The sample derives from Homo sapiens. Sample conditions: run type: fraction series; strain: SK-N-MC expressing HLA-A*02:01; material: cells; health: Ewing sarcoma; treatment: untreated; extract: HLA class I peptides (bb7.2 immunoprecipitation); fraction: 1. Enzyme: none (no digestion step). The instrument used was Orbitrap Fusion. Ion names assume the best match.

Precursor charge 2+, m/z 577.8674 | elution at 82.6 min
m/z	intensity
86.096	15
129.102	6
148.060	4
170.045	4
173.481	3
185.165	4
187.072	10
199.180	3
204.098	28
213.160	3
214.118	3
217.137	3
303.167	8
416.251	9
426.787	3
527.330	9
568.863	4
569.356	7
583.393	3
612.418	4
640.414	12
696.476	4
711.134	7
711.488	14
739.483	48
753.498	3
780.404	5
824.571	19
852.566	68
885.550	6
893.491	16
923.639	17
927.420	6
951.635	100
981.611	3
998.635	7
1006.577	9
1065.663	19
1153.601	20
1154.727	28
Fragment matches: y2 +NA (204.098); y3 +V (303.167); y4 +L (416.251); y8 (885.550); y9 +L (998.635); b5 (527.330); b6 +L (640.414); b7 +V (739.483); b8 +L (852.566); b8^2+ (426.787); b9 +V (951.635); y2-17 (187.072); y9-17 (981.611); a2 (129.102); a6 (612.418); a7 (711.488); a8 (824.571); a9 (923.639); p-18^2+ (568.863); p-17^2+ (569.356); p (1154.727); internal VL-28 (185.165); internal VL (213.160); internal VN (214.118); imm L/I (86.096)
Top candidate: GVLTRLVLVNA [confident]
Formula: C52H95N15O14
Precursor error: +1.7 ppm
Share of listed intensity explained: 80%
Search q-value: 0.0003
Organism: Homo sapiens
Precursor neutral mass: 1153.720 Da
Residues the ladder does not order: G1-V2, T4-R5, N10-A11